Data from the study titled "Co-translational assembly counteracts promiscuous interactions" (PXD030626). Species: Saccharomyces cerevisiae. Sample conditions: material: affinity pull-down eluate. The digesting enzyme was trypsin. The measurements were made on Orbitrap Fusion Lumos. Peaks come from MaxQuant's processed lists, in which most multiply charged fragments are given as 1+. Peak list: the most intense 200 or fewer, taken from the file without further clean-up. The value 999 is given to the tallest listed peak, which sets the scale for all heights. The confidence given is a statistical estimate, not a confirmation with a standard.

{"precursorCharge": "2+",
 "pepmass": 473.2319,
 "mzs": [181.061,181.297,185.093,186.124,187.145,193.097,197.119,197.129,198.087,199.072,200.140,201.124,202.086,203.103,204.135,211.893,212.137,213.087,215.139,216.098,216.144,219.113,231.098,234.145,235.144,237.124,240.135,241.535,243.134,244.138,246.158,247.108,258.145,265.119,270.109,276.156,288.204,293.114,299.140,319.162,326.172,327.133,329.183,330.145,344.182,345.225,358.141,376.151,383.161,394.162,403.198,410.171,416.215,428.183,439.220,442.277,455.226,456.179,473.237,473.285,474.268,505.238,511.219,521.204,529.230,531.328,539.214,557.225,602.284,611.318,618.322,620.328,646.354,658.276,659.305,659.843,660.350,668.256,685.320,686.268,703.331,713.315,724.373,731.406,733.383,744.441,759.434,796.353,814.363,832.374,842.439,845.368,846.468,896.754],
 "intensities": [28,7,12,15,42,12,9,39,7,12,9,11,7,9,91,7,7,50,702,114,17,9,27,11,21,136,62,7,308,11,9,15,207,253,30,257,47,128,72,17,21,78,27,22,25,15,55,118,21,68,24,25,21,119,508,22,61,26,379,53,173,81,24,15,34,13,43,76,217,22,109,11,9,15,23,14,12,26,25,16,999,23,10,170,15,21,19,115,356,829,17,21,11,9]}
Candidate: IETYYEK
Estimated confidence: secure, 99%
Theoretical neutral mass: 944.4491 Da; Mass error: +0.1 ppm; Matched intensity: 75%; Bonds covered: 5 of 6; Source protein: Acetyl-CoA carboxylase, mitochondrial (HFA1, P32874); Order not shown by the fragments: E6-K7
Fragment ions: 703.331 is y5, 832.374 is y6, 215.139 is a2, 439.220 is y3, 473.237 is p++, 814.363 is y6-H2O, 243.134 is b2, 276.156 is y2, 265.119 is internal TY, 602.284 is y4, 258.145 is y2-H2O, 237.124 is internal TY-CO, 293.114 is internal YE, 428.183 is internal TYY, 376.151 is internal ETY-H2O, 327.133 is internal YY, 557.225 is internal ETYY, 299.140 is internal YY-CO, 394.162 is internal ETY, 213.087 is internal ET-H2O, 231.098 is internal ET, 456.179 is internal YYE, 344.182 is b3, 685.320 is y5-H2O, 410.171 is internal TYY-H2O, 326.172 is b3-H2O, 216.144 is a2 iso1, 247.108 is internal TY-H2O, 244.138 is b2 iso1, 203.103 is internal ET-CO